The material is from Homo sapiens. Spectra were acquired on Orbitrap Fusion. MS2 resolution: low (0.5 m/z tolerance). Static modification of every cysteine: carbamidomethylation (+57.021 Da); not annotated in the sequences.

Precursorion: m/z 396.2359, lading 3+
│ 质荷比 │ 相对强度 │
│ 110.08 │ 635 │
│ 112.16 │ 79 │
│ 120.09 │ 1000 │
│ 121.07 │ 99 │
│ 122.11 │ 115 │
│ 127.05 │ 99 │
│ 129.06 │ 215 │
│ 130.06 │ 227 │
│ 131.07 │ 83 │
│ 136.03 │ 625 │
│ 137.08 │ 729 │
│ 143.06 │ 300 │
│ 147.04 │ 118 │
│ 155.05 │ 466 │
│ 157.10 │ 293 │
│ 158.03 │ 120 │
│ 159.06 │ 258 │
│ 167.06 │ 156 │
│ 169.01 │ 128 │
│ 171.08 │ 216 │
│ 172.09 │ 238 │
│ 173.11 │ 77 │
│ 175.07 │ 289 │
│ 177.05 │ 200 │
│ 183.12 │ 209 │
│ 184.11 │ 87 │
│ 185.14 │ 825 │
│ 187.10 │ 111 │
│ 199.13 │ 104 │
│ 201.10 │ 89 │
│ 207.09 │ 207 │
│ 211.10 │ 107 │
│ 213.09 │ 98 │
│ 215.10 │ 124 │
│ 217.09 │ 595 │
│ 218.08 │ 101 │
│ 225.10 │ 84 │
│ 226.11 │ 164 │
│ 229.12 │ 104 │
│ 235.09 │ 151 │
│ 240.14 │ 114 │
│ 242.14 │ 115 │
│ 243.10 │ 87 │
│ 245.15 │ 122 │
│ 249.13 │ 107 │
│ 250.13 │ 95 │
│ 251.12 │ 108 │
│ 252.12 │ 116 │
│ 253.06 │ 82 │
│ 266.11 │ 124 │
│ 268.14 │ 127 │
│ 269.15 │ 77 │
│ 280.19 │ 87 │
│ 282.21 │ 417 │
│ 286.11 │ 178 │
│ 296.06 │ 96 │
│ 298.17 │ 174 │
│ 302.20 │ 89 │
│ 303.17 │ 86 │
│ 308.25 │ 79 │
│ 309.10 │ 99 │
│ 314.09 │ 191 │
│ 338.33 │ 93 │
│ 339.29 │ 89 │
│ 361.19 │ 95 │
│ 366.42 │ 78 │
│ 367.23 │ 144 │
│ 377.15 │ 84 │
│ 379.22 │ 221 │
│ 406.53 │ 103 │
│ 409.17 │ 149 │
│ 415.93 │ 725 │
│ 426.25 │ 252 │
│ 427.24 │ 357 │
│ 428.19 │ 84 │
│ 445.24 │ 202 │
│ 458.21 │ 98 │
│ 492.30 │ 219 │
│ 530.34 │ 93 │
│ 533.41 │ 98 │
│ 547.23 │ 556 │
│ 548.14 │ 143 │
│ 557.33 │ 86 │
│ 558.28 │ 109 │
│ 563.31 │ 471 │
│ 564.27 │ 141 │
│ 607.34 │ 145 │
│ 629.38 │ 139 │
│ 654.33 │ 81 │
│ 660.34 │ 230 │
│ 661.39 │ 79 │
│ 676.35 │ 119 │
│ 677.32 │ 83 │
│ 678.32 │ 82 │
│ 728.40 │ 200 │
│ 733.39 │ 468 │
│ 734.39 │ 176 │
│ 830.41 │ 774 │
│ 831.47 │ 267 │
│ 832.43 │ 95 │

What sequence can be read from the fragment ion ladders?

Taking the precursor at m/z 396.2359 with its charge of 3+, we get a neutral mass of 1185.686 Da.

y ladder from the C-terminus, baseline water + proton = 19.018:
y? 185.14: +166.12 = unidentified residues
y? 298.17: +113.03 = L/I
y? 426.25: +128.08 = K/Q
y? 563.31: +137.06 = H
y? 676.35: +113.04 = L/I
y? 733.39: +57.04 = G
y? 830.41: +97.02 = P
The whole peptide (MH+) lies 356.28 above the last y ion, matching unidentified residues

Combined: <gap 356.28>PGLH(K/Q)L<gap 166.12>. These steps give only the mass of each gap. L = Leu or Ile.

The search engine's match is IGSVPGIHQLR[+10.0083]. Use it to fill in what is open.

- IGSV: calculated 356.206, observed 356.28
- R[+10.0083]: calculated 166.109, observed 166.12
Peptide mass: 1185.686 Da (calculated).

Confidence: 99%
Annotation: 185.14 (y1+), 298.17 (y2+), 426.25 (y3+), 563.31 (y4+), 282.21 (y4++), 676.35 (y5+), 733.39 (y6+), 367.23 (y6++), 830.41 (y7+), 415.93 (y7++), 171.08 (b2+), 445.24 (b9++), 167.06 (y1-H2O+), 280.19 (y2-H2O+), 240.14 (b3-H2O+), 143.06 (a2+), 110.08 (imm. H), 564.27 (y4+ 13C), 734.39 (y6+ 13C), 831.47 (y7+ 13C)